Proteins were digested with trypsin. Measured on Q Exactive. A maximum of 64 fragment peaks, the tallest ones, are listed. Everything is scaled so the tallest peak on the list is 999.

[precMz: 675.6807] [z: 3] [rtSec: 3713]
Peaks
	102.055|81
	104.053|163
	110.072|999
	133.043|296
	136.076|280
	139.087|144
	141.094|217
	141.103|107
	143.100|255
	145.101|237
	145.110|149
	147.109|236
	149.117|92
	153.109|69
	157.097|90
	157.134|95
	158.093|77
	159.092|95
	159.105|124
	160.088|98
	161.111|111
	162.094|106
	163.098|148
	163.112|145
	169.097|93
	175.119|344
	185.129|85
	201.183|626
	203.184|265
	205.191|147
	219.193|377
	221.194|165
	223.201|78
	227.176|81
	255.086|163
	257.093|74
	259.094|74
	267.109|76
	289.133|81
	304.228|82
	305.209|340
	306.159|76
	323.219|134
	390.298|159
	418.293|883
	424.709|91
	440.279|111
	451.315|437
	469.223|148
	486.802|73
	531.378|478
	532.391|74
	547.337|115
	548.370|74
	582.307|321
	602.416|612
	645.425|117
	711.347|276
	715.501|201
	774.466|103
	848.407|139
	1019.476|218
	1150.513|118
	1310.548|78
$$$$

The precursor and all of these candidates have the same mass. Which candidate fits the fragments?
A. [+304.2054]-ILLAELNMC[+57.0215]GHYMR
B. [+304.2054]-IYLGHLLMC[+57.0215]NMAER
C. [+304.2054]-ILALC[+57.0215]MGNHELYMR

Answer: C
How many b and y ions match? 7 for A, 2 for B and 14 for C.

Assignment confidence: high, 99%
Ion assignments:
y1 175.12
y2 306.16
y3 469.22
y4 582.31
y5 711.35
y6 848.41
y6++ 424.71
y8 1019.48
y9 1150.51
y10 1310.55
b1 418.29
b2 531.38
b3 602.42
b4 715.50
y1-NH3 158.09
y2-NH3 289.13
a1 390.30
internal-LA-CO 157.13
internal-LA 185.13
internal-HE 267.11
imm(E) 102.06
imm(M) 104.05
imm(H) 110.07
imm(C(cam)) 133.04
imm(Y) 136.08